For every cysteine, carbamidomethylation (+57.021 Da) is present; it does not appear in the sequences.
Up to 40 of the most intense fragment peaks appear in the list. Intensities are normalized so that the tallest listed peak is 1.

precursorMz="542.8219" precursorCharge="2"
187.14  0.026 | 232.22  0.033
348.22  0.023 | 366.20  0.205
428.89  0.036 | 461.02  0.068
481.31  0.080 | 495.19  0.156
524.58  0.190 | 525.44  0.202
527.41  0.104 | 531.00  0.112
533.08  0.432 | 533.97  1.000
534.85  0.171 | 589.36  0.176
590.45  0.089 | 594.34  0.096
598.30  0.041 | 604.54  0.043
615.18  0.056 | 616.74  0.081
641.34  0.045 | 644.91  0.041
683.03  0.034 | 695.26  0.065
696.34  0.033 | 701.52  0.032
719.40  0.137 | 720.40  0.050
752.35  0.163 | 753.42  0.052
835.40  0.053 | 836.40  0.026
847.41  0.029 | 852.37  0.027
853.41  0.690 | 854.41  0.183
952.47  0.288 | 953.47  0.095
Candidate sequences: {"K[+4.0251]VTGTLDANR[+6.0201]": 0.99}
Mods: a SILAC label on K1 and a heavy SILAC label on R10; Theoretical neutral mass: 1083.6282 Da; Explained intensity: 60%; Backbone bonds with an ion: 7 of 9; Organism: Homo sapiens; Stretches of unproven order: A8-R10
Explained peaks:
| m/z | ion |
|---|---|
| 533.97 | precursor-H2O++ |
| 853.41 | y8+ |
| 952.47 | y9+ |
| 366.20 | y3+ |
| 854.41 | y8+ isotope |
| 752.35 | y7+ |
| 719.40 | b7+ |
| 594.34 | y5+ |
| 953.47 | y9+ isotope |
| 481.31 | y4+ |
| 695.26 | y6+ |
| 835.40 | y8-H2O+ |
| 753.42 | y7+ isotope |
| 720.40 | b7+ isotope |
| 232.22 | b2+ |
| 696.34 | y6+ isotope |
| 701.52 | b7-H2O+ |

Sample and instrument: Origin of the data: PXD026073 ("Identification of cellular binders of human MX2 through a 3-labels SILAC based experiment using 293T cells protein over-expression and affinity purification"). The analysed material came from Homo sapiens. Sample details: strain: 293T; material: cell lysate; extract: streptavidin affinity purification. Cleavage enzyme: trypsin. Mass spectrometer used: LTQ Orbitrap Velos. The fragment scans are low resolution (about ±0.5 m/z).